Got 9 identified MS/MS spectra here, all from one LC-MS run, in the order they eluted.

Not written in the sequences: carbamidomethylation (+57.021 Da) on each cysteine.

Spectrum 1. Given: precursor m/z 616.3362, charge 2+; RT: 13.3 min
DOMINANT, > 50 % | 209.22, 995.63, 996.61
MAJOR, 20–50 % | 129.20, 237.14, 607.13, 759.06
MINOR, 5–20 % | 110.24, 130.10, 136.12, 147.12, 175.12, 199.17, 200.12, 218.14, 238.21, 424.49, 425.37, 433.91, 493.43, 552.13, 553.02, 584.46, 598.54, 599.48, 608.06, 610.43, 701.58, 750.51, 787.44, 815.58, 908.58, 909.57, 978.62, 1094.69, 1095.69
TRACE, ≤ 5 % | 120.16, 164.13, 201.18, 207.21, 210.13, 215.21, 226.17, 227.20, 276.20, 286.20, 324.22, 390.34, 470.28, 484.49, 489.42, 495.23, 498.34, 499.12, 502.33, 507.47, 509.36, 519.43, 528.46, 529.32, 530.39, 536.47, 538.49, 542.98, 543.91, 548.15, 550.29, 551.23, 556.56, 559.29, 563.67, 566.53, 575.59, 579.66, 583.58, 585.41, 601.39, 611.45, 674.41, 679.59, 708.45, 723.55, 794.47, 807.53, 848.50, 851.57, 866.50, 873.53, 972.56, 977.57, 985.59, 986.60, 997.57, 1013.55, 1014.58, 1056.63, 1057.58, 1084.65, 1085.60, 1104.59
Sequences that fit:
1. HVSGGALGGHAIR [confident]
Modifications: none
Formula: C52H86N20O15
Peak assignments:
- 175.12: y1
- 209.22: a2
- 237.14: b2
- 324.22: b3
- 509.36: b6
- 607.13: parent-18^2
- 610.43: y6
- 611.45: y6+i
- 723.55: y7
- 794.47: y8
- 851.57: y9
- 873.53: b10
- 908.58: y10
- 909.57: y10+i
- 977.57: y11-18
- 978.62: y11-17
- 995.63: y11
- 996.61: y11+i
- 1057.58: b12
- 1094.69: y12
- 1095.69: y12+i

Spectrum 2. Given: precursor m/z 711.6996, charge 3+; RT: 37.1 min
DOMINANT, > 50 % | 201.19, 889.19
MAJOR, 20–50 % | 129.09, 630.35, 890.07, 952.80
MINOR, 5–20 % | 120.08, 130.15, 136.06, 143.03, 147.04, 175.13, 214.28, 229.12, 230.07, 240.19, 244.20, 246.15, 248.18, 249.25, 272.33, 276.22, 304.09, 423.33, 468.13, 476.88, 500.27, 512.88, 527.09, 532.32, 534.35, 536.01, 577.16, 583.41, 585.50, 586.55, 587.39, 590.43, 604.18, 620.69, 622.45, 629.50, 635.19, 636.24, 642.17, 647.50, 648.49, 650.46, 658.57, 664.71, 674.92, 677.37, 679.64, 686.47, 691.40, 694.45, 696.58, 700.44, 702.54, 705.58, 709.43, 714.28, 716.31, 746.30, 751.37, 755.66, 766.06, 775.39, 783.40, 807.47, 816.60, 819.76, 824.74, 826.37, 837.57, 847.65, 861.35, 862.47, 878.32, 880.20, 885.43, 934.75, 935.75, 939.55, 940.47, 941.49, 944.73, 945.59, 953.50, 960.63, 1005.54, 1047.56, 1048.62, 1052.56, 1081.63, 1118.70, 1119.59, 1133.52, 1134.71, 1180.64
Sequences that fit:
1. DLQPDRLTLEDKSCTLTK [confident]
Modifications: only the fixed ones
Formula: C89H153N25O33S
Peak assignments:
- 129.09: y1-18
- 147.04: y1
- 201.19: a2
- 229.12: b2
- 248.18: y2
- 476.88: y8^2
- 622.45: y5
- 691.40: y6-18
- 709.43: y6
- 837.57: y7
- 889.19: y15^2
- 939.55: b8
- 1052.56: b9
- 1081.63: y9

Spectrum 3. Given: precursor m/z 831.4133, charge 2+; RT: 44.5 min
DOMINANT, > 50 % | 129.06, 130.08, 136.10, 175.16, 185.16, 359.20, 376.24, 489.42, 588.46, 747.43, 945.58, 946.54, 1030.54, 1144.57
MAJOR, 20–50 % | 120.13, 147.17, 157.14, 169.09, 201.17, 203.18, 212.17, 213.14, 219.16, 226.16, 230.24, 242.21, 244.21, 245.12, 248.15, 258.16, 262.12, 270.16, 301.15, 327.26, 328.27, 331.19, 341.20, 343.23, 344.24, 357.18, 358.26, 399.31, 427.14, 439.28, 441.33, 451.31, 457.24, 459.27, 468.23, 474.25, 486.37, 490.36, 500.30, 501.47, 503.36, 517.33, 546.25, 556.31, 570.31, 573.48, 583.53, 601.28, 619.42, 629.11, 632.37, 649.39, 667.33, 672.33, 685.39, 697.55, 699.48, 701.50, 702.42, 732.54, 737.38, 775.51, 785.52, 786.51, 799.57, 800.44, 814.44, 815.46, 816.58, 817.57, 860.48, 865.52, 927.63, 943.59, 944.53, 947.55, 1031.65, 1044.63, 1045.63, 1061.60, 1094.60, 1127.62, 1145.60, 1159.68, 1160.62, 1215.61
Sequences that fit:
1. TTGNEDVEDIVIQTK [confident]
Modifications: none
Formula: C69H116N18O29
Peak assignments:
- 147.17: y1
- 175.16: a2
- 185.16: b2-18
- 203.18: b2
- 242.21: b3-18
- 248.15: y2
- 357.18: b4-17
- 376.24: y3
- 489.42: y4
- 490.36: y4+i
- 503.36: b5
- 588.46: y5
- 601.28: b6-17
- 701.50: y6
- 816.58: y7
- 817.57: y7+i
- 945.58: y8
- 1044.63: y9
- 1045.63: y9+i
- 1159.68: y10
- 1160.62: y10+i

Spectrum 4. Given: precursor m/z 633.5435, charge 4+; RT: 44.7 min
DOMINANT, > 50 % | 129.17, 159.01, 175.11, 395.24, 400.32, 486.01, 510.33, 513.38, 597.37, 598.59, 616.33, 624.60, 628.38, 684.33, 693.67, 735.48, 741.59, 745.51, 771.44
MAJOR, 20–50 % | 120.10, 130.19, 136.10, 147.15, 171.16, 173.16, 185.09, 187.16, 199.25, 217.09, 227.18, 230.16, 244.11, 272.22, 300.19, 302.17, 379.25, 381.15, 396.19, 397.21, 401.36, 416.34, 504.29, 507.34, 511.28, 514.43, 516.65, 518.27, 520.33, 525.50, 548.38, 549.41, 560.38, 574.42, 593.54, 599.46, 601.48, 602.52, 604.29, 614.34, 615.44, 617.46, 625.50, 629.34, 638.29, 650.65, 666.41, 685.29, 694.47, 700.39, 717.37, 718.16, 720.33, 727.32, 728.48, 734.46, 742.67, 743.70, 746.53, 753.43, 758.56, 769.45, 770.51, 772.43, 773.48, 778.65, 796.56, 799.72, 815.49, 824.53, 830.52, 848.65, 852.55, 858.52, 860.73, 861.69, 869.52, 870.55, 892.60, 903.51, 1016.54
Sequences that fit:
1. DADDTKAWISEKDTALSSSDYGR [confident]
Modifications: none
Formula: C106H163N29O43
Peak assignments:
- 136.10: immonium Y
- 175.11: y1
- 187.16: b2
- 302.17: b3
- 395.24: y3
- 510.33: y4
- 518.27: b5
- 597.37: y5
- 650.65: y12^2
- 684.33: y6
- 700.39: b7-17
- 717.37: b7
- 753.43: y7-18
- 758.56: y14^2
- 771.44: y7
- 772.43: y7+i
- 824.53: b15^2
- 903.51: b8
- 1016.54: b9

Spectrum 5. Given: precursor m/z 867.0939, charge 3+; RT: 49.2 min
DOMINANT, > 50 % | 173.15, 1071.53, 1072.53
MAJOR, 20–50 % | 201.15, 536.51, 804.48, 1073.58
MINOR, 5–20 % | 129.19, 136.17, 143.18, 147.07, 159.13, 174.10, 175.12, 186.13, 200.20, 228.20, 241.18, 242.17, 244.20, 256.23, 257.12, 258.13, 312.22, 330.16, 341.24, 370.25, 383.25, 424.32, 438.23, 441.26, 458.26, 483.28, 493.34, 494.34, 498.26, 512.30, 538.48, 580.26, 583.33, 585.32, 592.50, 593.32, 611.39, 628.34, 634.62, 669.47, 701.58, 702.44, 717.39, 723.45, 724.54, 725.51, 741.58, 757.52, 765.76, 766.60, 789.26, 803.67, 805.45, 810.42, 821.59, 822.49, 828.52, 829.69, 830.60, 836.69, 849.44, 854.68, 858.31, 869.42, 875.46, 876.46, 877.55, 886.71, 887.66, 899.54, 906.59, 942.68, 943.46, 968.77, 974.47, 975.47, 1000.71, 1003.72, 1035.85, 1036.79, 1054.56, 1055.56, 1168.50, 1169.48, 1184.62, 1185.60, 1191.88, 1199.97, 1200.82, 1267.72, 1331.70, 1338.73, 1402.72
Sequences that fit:
1. TVGGGSAANILQQAM(ox)LPVASHSACSR [confident]
Modifications: oxidation on M15
Formula: C106H179N35O37S2
Peak assignments:
- 173.15: a2
- 175.12: y1
- 201.15: b2
- 244.20: y2-18
- 438.23: y8^2
- 441.26: b6-18
- 493.34: y4
- 512.30: b7-18
- 536.51: y10^2
- 580.26: y5
- 583.33: b8-18
- 717.39: y6
- 804.48: y7
- 805.45: y7+i
- 810.42: b10-18
- 828.52: b10
- 875.46: y8
- 876.46: y8+i
- 886.71: y16^2
- 974.47: y9
- 1035.85: y19^2
- 1071.53: y10
- 1072.53: y10+i
- 1184.62: y11
- 1185.60: y11+i
- 1331.70: y12
- 1402.72: y13

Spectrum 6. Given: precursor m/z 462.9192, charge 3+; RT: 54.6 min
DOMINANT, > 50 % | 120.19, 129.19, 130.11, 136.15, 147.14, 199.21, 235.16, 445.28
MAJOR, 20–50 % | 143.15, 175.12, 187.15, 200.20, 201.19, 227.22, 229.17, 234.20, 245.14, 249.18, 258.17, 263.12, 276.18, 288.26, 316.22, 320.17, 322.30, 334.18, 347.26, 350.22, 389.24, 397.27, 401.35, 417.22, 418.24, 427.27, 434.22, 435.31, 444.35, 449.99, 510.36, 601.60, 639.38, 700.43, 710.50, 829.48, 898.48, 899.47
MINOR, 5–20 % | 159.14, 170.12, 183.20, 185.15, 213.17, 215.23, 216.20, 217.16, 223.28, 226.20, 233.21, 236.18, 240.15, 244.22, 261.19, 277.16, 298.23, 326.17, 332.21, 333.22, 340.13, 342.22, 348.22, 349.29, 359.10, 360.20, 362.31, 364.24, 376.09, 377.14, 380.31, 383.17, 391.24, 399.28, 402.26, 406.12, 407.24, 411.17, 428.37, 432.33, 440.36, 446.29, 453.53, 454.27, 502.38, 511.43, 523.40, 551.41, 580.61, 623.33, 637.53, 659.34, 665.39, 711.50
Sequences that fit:
1. LIDFGMAHIIEK [confident]
Modifications: none
Formula: C64H103N15O17S
Peak assignments:
- 120.19: immonium F
- 129.19: y1-18
- 147.14: y1
- 199.21: a2
- 227.22: b2
- 258.17: y2-18
- 276.18: y2
- 320.17: y5^2
- 342.22: b3
- 389.24: y3
- 449.99: y8^2
- 502.38: y4
- 523.40: y9^2
- 637.53: y11^2
- 639.38: y5
- 710.50: y6
- 898.48: y8
- 899.47: y8+i

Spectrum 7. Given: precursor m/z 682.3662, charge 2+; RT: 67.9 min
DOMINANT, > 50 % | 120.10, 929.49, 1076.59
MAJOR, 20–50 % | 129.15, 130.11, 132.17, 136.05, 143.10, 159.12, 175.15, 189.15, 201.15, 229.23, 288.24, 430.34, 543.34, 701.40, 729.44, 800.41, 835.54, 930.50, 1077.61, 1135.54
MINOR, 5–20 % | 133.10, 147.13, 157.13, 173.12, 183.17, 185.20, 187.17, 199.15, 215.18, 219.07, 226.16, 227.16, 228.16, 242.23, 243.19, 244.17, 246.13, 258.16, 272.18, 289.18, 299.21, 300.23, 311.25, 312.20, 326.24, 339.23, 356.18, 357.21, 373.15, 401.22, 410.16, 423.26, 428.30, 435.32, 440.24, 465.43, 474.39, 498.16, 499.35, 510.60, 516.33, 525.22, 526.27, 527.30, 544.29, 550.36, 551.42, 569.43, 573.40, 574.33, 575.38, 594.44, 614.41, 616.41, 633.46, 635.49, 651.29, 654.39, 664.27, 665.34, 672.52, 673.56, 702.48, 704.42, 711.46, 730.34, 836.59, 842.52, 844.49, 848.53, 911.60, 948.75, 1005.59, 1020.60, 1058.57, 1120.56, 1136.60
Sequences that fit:
1. KLWDASVEFVGL [confident]
Modifications: none
Formula: C65H98N14O18
Peak assignments:
- 120.10: immonium F
- 132.17: y1
- 159.12: immonium W
- 189.15: y2
- 242.23: b2
- 288.24: y3
- 428.30: b3
- 435.32: y4
- 525.22: b4-18
- 526.27: b4-17
- 543.34: b4
- 614.41: b5
- 701.40: b6
- 702.48: b6+i
- 800.41: b7
- 929.49: b8
- 930.50: b8+i
- 1058.57: b9-18
- 1076.59: b9
- 1077.61: b9+i

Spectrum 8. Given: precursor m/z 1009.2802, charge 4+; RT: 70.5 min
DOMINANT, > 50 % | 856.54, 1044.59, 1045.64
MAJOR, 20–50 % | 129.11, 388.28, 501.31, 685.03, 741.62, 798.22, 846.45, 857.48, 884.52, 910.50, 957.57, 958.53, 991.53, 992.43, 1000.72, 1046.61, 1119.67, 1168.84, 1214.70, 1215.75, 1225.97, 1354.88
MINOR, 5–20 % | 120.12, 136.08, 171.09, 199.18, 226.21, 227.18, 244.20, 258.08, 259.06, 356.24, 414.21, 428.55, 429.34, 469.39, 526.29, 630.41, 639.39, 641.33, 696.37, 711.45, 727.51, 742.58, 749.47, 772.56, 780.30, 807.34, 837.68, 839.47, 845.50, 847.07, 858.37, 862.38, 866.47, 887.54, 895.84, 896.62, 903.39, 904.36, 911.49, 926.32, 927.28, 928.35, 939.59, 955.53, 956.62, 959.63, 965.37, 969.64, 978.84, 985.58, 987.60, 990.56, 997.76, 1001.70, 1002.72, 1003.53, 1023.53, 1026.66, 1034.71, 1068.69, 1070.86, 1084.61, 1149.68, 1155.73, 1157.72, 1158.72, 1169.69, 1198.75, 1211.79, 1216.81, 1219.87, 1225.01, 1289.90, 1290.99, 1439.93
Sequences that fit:
1. DKAVGNKEIYSYILQECKPVIEELGISTPEELGLAK [confident]
Modifications: only the fixed ones
Formula: C180H293N43O59S
Peak assignments:
- 129.11: y1-18
- 136.08: immonium Y
- 227.18: b2-17
- 244.20: b2
- 388.28: y4
- 414.21: b4
- 501.31: y5
- 630.41: y6
- 685.03: b12^2
- 696.37: b7-17
- 741.62: b13^2
- 839.47: y8-17
- 856.54: y8
- 857.48: y8+i
- 955.53: b9
- 957.57: y9
- 958.53: y9+i
- 1044.59: y10
- 1045.64: y10+i
- 1070.86: b18^2
- 1157.72: y11
- 1158.72: y11+i
- 1168.84: b20^2
- 1214.70: y12
- 1215.75: y12+i
- 1289.90: b22^2

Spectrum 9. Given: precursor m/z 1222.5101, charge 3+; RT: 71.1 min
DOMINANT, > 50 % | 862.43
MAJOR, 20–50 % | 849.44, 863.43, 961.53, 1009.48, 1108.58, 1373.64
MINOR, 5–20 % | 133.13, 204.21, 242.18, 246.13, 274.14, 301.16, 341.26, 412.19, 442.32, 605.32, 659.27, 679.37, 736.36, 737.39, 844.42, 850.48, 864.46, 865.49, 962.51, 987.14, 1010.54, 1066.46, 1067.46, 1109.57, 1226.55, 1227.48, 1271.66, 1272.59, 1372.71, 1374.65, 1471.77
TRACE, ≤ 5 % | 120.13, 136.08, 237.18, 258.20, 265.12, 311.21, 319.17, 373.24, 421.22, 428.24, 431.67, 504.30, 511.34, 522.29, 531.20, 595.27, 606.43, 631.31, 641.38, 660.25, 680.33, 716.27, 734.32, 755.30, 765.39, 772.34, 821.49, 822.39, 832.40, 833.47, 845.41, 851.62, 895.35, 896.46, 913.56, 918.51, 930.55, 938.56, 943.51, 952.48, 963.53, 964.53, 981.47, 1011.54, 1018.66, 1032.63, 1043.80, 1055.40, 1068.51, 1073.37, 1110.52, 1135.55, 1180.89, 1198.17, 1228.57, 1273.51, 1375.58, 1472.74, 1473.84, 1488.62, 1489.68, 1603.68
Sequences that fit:
1. (ac)-AQWNHGLCGCFDDCGTCLVTYFVPCYTHGK [confident]
Modifications: acetylation on the N-terminus
Formula: C159H225N43O48S5
Peak assignments:
- 120.13: immonium F
- 136.08: immonium Y
- 204.21: y2
- 242.18: b2
- 341.26: y3
- 428.24: b3
- 442.32: y4
- 605.32: y5
- 606.43: y5+i
- 679.37: b5
- 680.33: b5+i
- 736.36: b6
- 765.39: y6
- 821.49: a7
- 832.40: b7-17
- 844.42: y7-18
- 849.44: b7
- 850.48: b7+i
- 862.43: y7
- 863.43: y7+i
- 961.53: y8
- 962.51: y8+i
- 1009.48: b8
- 1010.54: b8+i
- 1066.46: b9
- 1067.46: b9+i
- 1108.58: y9
- 1109.57: y9+i
- 1198.17: b20^2
- 1226.55: b10
- 1227.48: b10+i
- 1271.66: y10
- 1272.59: y10+i
- 1372.71: y11
- 1373.64: b11
- 1374.65: b11+i
- 1471.77: y12
- 1472.74: y12+i
- 1488.62: b12
- 1489.68: b12+i
- 1603.68: b13

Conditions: The sample comes from Exaiptasia diaphana. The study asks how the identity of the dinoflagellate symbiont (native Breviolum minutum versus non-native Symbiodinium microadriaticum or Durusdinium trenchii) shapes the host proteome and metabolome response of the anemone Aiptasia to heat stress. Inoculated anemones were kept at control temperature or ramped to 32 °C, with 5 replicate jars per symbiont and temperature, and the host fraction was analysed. Conditions of this sample: material: host tissue fraction (symbionts removed). The peptides result from digestion with trypsin. Acquisition: HCD on Orbitrap Fusion Lumos. Expect fragment mass errors of up to 0.5 m/z.